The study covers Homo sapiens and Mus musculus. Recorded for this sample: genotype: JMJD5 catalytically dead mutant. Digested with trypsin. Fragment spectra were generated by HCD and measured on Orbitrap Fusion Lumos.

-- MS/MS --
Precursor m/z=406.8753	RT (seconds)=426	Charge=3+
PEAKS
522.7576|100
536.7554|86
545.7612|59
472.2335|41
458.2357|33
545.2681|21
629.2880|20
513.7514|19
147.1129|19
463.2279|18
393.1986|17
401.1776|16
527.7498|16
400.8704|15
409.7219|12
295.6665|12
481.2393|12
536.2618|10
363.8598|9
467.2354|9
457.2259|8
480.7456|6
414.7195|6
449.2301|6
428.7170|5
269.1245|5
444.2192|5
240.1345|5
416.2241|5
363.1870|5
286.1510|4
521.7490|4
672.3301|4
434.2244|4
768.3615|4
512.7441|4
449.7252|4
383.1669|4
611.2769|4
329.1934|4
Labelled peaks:
| m/z | ion |
|---|---|
| 147.1129 | y1 +K |
| 363.1870 | y3 +SE |
| 434.2244 | y4 +A |
| 295.6665 | y5²⁺ +R |
| 409.7219 | y7²⁺ +LD |
| 467.2354 | y8²⁺ +D |
| 363.8598 | y9³⁺ +R |
| 286.1510 | b2 +ER |
| 401.1776 | b3 +D |
| 629.2880 | b5 +LD |
| 393.1986 | b6²⁺ +R |
| 428.7170 | b7²⁺ +A |
| 472.2335 | b8²⁺ +S |
| 536.7554 | b9²⁺ +E |
| 269.1245 | b2-NH3 |
| 383.1669 | b3-H2O |
| 611.2769 | b5-H2O |
| 768.3615 | b6-NH3 |
| 463.2279 | b8-H2O²⁺ |
| 527.7498 | b9-H2O²⁺ |
| 400.8704 | precursor-H2O³⁺ |
| 444.2192 | internal RASE |
Best match: ERDLDRASEK
Confidence: secure, 99%
Modifications: none
Monoisotopic mass: 1217.6000 Da
Precursor mass error: +3.3 ppm
Explained intensity: 52%
Backbone bonds with an ion: 8 of 9
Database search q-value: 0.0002
Precursor neutral mass: 1217.604 Da
Residues the ladder does not order: L4-D5